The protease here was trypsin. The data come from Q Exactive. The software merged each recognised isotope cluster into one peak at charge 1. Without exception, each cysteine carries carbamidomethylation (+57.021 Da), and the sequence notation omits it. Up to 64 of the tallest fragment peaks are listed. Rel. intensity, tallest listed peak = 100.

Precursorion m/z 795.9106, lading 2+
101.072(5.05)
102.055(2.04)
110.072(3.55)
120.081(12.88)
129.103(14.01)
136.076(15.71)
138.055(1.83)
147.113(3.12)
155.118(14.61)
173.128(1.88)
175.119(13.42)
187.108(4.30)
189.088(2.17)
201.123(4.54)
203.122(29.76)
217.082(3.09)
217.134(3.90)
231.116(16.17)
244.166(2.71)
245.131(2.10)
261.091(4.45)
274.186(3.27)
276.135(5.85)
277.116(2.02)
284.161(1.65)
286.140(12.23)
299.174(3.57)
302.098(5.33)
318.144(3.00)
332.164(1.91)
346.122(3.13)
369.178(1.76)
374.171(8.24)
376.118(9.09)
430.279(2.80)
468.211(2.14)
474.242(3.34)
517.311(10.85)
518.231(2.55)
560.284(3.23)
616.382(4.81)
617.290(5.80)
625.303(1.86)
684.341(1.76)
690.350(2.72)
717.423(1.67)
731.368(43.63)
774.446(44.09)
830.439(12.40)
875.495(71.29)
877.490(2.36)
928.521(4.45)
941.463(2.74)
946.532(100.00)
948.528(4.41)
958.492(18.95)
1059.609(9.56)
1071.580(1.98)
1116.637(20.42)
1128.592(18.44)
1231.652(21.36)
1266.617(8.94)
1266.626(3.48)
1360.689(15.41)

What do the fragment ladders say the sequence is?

A neutral mass of 1589.807 Da follows from the precursor at m/z 795.9106 with charge 2+.

y ladder, starting at 19.018 for water plus a proton, read from the C-terminus:
y1 175.119: +156.101 = R
y2 274.186: +99.067 = V
y? 430.279: +156.093 = a gap (could be R, or G + V, in either order)
y? 517.311: +87.032 = S
y? 616.382: +99.071 = V
y? 717.423: +101.041 = T
y? 774.446: +57.023 = G
y? 875.495: +101.049 = T
y? 946.532: +71.037 = A
y? 1059.609: +113.077 = L/I
y? 1116.637: +57.028 = G
y? 1231.652: +115.015 = D
y? 1360.689: +129.037 = E
Subtracting the last y ion from MH+: 230.12 = a gap (could be M + V, in either order)

Result: [gap 230.12]EDGLATGTVS[gap 156.093]VR, incomplete where a mass is shown. Leu and Ile weigh the same, so both are written L.

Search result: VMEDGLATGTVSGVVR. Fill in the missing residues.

VM accounts for the 230.12 gap (calc. 230.109).
GV accounts for the 156.093 gap (calc. 156.090).
Whole peptide: calculated 1589.808 Da, measured 1589.807.

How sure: firm, 99%
Fragment assignments: 175.119 y1, 274.186 y2, 430.279 y4, 517.311 y5, 616.382 y6, 717.423 y7, 774.446 y8, 875.495 y9, 946.532 y10, 1059.609 y11, 1116.637 y12, 1231.652 y13, 1360.689 y14, 231.116 b2, 928.521 y10-H2O, 203.122 a2, 332.164 a3, 173.128 internal TV-CO, 187.108 internal VS, 201.123 internal TV, 261.091 internal ME, 286.140 internal DGL, 302.098 internal EDG, 376.118 internal MED, 102.055 imm E